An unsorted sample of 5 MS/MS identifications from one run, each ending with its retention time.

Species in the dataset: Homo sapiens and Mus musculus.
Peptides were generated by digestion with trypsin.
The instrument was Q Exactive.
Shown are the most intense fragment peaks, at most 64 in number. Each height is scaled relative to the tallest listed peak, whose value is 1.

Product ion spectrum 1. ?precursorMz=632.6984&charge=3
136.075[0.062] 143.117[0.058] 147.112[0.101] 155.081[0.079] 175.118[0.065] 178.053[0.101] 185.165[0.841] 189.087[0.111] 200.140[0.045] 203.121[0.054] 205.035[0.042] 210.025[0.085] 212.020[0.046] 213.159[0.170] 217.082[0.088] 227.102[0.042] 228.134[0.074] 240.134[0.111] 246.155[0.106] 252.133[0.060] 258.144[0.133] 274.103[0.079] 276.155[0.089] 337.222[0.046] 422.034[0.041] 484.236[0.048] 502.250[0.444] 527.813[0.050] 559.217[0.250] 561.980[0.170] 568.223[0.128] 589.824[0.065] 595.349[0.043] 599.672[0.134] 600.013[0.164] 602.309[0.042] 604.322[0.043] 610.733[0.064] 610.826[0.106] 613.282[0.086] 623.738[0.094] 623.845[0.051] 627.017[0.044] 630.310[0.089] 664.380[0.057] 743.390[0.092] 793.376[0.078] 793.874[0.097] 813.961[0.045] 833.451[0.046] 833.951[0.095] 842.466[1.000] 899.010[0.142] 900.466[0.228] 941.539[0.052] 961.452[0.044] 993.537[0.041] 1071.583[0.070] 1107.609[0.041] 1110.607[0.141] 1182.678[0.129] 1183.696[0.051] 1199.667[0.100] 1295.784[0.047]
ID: VIGGLEKKTQVLQPEEK
How sure: confident, 99%
Runners-up: nothing close
Peak identities:
y1 147.11
a2 185.17
internal QV-28 200.14
b2 213.16
internal PE 227.10
internal QV 228.13
y2-18 258.14
y2 276.16
y4-18 484.24
y4 502.25
b10(2+) 527.81
y15(3+) 561.98
y16(3+) 599.67
y5-17 613.28
prec-17(3+) 627.02
y5 630.31
y11(2+) 664.38
y6 743.39
y14(2+) 813.96
y15-18(2+) 833.45
y15-17(2+) 833.95
y7 842.47
y16(2+) 899.01
y9 1071.58
y10 1199.67
Retention time: 66.3 min

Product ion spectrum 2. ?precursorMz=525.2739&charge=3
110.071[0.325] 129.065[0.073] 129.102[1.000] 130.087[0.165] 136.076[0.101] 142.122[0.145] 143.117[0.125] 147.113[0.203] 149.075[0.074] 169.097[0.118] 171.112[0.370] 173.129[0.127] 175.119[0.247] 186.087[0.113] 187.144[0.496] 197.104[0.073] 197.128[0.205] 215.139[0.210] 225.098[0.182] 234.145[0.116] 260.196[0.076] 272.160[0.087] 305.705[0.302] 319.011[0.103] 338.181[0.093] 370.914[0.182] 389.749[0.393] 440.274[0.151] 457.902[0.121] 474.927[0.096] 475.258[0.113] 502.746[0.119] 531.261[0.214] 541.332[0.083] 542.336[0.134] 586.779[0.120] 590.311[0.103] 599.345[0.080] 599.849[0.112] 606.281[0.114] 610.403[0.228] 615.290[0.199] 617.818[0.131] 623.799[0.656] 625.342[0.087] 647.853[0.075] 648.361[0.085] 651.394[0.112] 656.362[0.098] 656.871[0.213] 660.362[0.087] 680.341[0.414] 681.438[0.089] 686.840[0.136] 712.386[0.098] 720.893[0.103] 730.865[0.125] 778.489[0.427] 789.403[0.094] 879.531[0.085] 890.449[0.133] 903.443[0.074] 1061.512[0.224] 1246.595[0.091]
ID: ITIGQGNTEKGHYR
How sure: confident, 99%
Runners-up: nothing close
Peak identities:
H immonium 110.07
Y immonium 136.08
y1 175.12
a2 187.14
b2-18 197.13
b2 215.14
internal TIG 272.16
y2 338.18
y8(2+) 502.75
y9(2+) 531.26
y10-17(2+) 586.78
y11-17(2+) 615.29
y11(2+) 623.80
y5 660.36
y12(2+) 680.34
y13(2+) 730.87
y6 789.40
y7 890.45
y9 1061.51
y11 1246.60
Retention time: 41.1 min

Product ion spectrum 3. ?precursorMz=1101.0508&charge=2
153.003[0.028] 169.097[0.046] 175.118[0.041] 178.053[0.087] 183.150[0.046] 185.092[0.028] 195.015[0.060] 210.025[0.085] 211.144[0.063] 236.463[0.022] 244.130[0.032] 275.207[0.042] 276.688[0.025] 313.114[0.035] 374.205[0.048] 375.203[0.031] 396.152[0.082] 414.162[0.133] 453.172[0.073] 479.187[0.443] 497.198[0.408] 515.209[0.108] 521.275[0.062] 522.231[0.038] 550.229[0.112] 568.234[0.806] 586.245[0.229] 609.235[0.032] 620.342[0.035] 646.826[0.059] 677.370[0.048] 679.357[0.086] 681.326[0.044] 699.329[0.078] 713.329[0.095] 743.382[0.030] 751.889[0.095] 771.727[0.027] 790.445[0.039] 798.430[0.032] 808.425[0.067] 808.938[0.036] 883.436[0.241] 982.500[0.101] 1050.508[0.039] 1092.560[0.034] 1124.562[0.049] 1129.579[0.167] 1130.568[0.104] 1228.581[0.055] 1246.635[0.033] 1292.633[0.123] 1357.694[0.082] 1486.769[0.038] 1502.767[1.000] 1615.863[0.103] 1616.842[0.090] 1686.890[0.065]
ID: [Gln->pyro-Glu]-QSGGTTALPLYFVGLYC[Carbamidomethyl]DKK
How sure: confident, 99%
Runners-up: nothing close
Peak identities:
internal LP-28 183.15
internal LP 211.14
internal DK 244.13
y2 275.21
b4 313.11
internal PLY 374.21
b5-18 396.15
b5 414.16
b6-18 497.20
b6 515.21
internal PLYF 521.28
b7-18 568.23
b7 586.25
internal PLYFV 620.34
y10(2+) 646.83
b8-18 681.33
b8 699.33
y5 713.33
y12-17(2+) 743.38
y12(2+) 751.89
y13(2+) 808.43
y7 883.44
y8 982.50
y9 1129.58
y10 1292.63
y12 1502.77
y13 1615.86
y14 1686.89
Retention time: 137.3 min

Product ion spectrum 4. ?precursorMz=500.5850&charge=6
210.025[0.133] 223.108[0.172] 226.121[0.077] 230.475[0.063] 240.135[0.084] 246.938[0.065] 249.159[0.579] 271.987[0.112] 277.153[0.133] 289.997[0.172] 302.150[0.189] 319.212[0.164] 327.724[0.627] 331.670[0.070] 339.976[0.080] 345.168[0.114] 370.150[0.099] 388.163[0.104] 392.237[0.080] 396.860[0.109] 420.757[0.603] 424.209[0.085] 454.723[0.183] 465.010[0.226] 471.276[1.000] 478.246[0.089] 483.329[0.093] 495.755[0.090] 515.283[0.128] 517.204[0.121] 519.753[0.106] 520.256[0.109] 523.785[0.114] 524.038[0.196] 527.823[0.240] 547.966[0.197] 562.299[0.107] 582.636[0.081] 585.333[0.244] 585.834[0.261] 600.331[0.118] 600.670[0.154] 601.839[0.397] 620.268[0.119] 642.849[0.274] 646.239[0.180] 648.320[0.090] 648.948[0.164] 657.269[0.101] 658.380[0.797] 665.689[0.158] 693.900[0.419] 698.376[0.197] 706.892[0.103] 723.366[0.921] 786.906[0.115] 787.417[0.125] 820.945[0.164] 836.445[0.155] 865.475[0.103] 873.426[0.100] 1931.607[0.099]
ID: SYHEEFNPPKEPMKDDITGEPLIRR
How sure: confident, 99%
Runners-up: nothing close
Peak identities:
a2 223.11
y5-17(2+) 319.21
y5(2+) 327.72
b3-18 370.15
b3 388.16
y7(2+) 420.76
y8(2+) 471.28
y13(3+) 515.28
b4 517.20
y9(2+) 527.82
y10(2+) 585.33
y10(2+) isotope 585.83
y11(2+) 642.85
b5 646.24
b16(3+) 648.95
y17(3+) 665.69
y12-17(2+) 698.38
y12(2+) 706.89
y14(2+) 820.95
Retention time: 94.6 min

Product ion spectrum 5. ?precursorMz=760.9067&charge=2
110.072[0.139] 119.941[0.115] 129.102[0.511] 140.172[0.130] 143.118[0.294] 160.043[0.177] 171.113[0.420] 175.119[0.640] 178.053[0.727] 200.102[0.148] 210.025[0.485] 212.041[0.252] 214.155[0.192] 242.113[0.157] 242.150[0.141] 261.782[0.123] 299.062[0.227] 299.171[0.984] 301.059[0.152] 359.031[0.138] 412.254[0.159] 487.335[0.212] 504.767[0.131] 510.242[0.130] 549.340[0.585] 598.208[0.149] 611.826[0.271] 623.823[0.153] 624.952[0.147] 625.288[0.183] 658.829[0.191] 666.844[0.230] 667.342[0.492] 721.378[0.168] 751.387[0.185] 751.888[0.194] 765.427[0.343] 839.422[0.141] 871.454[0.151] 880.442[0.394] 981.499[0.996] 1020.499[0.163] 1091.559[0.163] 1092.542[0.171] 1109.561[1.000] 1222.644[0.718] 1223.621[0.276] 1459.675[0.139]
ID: VAQLQTDYDALKR
How sure: confident, 99%
Runners-up: nothing close
Peak identities:
a2 143.12
b2 171.11
y1 175.12
internal AQ 200.10
internal QL-28 214.16
internal QL 242.15
b3 299.17
b4 412.25
y4 487.34
y10(2+) 611.83
y11-18(2+) 666.84
y11-17(2+) 667.34
y6 765.43
y7 880.44
y8 981.50
y9-18 1091.56
y9-17 1092.54
y9 1109.56
y10 1222.64
Retention time: 77.7 min